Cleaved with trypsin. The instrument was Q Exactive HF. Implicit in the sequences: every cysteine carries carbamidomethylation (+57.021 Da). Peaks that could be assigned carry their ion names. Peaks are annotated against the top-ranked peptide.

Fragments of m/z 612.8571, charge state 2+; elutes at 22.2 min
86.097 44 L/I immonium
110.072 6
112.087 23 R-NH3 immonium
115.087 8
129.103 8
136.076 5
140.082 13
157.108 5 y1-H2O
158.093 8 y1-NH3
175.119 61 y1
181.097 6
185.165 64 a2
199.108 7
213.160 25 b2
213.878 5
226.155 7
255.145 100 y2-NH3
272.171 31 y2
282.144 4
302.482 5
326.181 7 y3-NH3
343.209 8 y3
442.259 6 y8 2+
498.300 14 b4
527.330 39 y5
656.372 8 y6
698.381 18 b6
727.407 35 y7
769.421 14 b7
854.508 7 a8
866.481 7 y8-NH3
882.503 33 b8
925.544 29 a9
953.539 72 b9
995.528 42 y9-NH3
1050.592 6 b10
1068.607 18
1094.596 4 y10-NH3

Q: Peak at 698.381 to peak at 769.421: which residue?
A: The distance between the peaks is 71.040, which fits the residue mass of alanine (A), 71.037.

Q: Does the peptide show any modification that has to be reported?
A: Negative.

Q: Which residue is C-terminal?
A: It is arginine (R).

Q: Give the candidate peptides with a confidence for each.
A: LVERAEALAPR
Match probability: 99%